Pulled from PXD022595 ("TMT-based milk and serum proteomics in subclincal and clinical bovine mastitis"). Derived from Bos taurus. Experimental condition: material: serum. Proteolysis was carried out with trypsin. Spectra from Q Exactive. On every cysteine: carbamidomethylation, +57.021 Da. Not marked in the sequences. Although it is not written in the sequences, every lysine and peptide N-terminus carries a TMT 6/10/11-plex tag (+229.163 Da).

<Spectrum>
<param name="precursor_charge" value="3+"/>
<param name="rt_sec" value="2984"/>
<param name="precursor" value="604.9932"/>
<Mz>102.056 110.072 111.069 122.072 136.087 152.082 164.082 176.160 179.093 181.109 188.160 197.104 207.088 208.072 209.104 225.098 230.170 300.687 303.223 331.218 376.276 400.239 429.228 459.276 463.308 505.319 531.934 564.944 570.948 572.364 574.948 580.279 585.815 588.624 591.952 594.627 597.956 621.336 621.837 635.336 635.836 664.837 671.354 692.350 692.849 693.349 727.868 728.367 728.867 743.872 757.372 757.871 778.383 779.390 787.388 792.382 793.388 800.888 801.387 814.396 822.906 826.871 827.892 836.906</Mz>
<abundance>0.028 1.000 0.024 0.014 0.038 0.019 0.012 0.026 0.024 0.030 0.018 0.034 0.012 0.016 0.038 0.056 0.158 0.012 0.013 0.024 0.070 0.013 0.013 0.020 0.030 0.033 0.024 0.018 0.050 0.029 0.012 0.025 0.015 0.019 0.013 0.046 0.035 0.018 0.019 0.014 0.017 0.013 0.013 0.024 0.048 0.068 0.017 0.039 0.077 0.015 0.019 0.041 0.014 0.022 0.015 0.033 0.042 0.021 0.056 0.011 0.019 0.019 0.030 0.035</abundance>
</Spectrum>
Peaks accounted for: [(376.276, "y1"), (463.308, "y2"), (300.687, "y3 2+"), (429.228, "y5 2+"), (459.276, "b2"), (572.364, "b3"), (197.104, "int(HS-CO)"), (207.088, "int(HS-H2O)"), (225.098, "int(HS)"), (102.056, "Imm-E"), (110.072, "Imm-H"), (230.170, "tag ion")]
Peptide call: QTLPGTEPCHSK (prob. 0.98)
Calculated mass: 1811.9606 Da; Share of listed intensity explained: 52%; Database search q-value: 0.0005; Observed mass: 1811.958 Da; Order not shown by the fragments: Q1-T2, P4-E7, P8-C9